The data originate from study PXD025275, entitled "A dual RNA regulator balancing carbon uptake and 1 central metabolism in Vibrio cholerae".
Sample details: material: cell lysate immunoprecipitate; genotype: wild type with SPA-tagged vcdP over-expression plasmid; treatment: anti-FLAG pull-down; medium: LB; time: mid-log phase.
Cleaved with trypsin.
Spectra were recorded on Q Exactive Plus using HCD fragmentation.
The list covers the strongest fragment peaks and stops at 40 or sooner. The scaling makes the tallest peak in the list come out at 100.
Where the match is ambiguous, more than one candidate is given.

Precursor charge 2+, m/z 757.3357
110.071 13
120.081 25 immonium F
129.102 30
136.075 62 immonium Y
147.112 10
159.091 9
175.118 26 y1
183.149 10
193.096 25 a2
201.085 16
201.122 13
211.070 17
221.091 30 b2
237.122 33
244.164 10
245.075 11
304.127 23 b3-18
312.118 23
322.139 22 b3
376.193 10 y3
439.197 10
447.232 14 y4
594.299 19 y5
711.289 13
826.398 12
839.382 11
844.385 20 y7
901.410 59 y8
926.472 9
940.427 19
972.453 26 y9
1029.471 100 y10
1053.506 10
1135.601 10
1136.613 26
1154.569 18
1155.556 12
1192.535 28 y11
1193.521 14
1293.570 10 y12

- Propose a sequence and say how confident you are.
  GYTYGAGSYFASNR
P(correct): 0.99

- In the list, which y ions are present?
  y1, y3, y4, y5, y7, y8, y9, y10, y11 and y12.

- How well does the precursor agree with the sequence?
  Calc. m/z 757.3390, error -4.3 ppm.

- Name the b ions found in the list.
  b2 and b3.